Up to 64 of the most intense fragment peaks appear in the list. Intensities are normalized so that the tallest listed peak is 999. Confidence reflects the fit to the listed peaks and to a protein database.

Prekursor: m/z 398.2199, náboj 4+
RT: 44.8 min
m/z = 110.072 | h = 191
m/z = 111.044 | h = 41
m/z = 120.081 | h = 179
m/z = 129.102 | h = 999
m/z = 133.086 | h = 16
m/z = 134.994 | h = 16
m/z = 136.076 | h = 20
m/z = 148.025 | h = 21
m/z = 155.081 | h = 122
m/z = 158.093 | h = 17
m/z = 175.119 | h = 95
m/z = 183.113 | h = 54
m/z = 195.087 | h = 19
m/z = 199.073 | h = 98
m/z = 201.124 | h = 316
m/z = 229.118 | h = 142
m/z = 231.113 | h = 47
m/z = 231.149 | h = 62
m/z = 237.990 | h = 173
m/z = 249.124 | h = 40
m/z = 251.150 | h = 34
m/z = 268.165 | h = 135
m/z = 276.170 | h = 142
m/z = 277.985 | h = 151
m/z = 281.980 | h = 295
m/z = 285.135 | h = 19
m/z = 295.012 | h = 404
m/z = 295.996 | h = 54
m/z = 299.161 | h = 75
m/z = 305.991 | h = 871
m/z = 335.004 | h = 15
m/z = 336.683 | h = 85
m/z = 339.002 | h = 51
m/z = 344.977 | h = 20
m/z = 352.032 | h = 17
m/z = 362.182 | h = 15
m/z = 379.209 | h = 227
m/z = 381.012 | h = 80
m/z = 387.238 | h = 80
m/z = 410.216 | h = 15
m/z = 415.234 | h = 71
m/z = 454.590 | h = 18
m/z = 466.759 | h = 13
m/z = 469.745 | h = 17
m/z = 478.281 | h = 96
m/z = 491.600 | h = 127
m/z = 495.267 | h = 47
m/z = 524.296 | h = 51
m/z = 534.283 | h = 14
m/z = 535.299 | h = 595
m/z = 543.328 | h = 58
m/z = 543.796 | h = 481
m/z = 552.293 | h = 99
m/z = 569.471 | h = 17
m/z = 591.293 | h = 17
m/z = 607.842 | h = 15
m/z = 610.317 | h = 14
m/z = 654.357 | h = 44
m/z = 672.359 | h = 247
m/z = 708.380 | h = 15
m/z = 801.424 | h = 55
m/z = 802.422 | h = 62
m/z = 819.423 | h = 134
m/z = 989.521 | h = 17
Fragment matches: {"y1": 175.119, "y3": 379.209, "y4": 478.281, "y5": 535.299, "y6": 672.359, "y6^2": 336.683, "y7": 819.423, "y7^2": 410.216, "y8^2": 466.759, "y9": 989.521, "y9^2": 495.267, "y10^2": 543.796, "y11^2": 607.842, "y12^3": 454.590, "b2": 229.118, "b13^2": 708.380, "y1-NH3": 158.093, "y3-NH3": 362.182, "a2": 201.124, "int(PGL)": 268.165, "int(PGLF)": 415.234, "int(PGLFH)": 552.293, "imm(H)": 110.072, "imm(F)": 120.081}
Proposed peptide: VEFKPGLFHGVGFR
Match probability: 0.99
PTMs: none
Monoisotopic mass: 1588.8514 Da
Intensity explained: 42%
Bond coverage: 11 of 13
From protein: G-protein coupled receptor-associated sorting protein 2 (GPRASP2, Q96D09)
Protein's organism: Homo sapiens

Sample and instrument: Taxonomy: Homo sapiens. Fragmentation method: HCD.